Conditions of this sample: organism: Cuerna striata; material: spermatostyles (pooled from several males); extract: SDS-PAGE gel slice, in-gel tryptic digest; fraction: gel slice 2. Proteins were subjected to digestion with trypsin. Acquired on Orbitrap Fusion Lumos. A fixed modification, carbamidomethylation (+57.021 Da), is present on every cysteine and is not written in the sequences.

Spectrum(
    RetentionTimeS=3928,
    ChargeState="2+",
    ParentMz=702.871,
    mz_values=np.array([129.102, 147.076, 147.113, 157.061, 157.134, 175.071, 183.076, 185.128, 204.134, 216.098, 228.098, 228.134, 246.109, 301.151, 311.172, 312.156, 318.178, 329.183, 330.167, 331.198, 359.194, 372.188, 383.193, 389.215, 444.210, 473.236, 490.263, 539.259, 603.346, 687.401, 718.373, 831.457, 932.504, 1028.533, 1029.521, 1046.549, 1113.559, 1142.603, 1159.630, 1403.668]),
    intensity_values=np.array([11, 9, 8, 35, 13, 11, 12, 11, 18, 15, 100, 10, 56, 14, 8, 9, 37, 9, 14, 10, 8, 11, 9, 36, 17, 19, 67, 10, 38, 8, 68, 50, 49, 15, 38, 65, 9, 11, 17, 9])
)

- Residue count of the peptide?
  The peptide has 14 residues.

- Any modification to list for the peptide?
  None.

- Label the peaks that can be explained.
  129.102 [y_1-H2O]; 147.076 [a_2]; 147.113 [y_1]; 157.061 [b_2-H2O]; 157.134 [internal AL-CO]; 175.071 [b_2]; 185.128 [internal AL]; 204.134 [y_2]; 216.098 [internal NT]; 228.098 [b_3-H2O]; 228.134 [internal LN]; 246.109 [b_3]; 301.151 [y_3-NH3]; 311.172 [internal LNT-H2O]; 312.156 [internal TLD-H2O]; 318.178 [y_3]; 329.183 [internal LNT]; 330.167 [internal TLD]; 331.198 [a_4]; 359.194 [b_4]; 372.188 [y_4-NH3]; 389.215 [y_4]; 444.210 [internal NTLD]; 473.236 [b_5]; 490.263 [y_5]; 603.346 [y_6]; 718.373 [y_7]; 831.457 [y_8]; 932.504 [y_9]; 1028.533 [y_10-H2O]; 1029.521 [y_10-NH3]; 1046.549 [y_10]; 1142.603 [y_11-NH3]; 1159.630 [y_11]

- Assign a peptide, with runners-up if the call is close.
  SSALNTLDITANGK
Match confidence: 0.99

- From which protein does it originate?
  Cilia- and flagella-associated protein 52 (g.14670, A0A1B6GZ07, Cuerna arida), residues 585 to 598.

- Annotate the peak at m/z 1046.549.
  m/z 1046.549 represents y_10, namely the last 10 residues (NTLDITANGK), charge 1+.

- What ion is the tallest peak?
  Peak m/z 228.098 -> b_3-H2O: the first 3 residues (SSA), charge 1+ after loss of water.

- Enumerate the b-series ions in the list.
  b2, b3, b4 and b5.